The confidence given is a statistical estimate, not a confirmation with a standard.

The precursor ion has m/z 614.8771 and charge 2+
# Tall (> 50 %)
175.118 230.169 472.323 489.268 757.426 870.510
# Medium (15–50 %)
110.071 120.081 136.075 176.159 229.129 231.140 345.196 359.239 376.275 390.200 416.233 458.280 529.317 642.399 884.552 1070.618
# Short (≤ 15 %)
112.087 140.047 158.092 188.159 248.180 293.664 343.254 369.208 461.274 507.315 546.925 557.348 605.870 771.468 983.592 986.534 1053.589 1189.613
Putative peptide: [+229.1629]-LDLAIDLAR
Estimated probability: 0.90
Lower-ranked matches: [+229.1629]-LDLADILAR, probability 0.05
The peaks leave doubt about the order of one residue pair.
Modifications: a TMT 6/10/11-plex tag on the N-terminus
Calculated monoisotopic mass: 1227.7390 Da
Precursor error: +0.5 ppm
Intensity explained: 38%
Ions assigned, assuming the first:
175.118 y1
359.239 y3
771.468 y7
343.254 b1
458.280 b2
642.399 b4
870.510 b6
983.592 b7
158.092 y1-17
229.129 y2-17
605.870 p-18(2+)
112.087 immonium R-17
230.169 whole tag

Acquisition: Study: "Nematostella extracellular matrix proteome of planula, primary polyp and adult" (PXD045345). The sample analysed here came from Nematostella vectensis. Conditions of this sample: material: decellularized mesoglea (extracellular matrix). Protease used: trypsin. Instrument of acquisition: Q Exactive.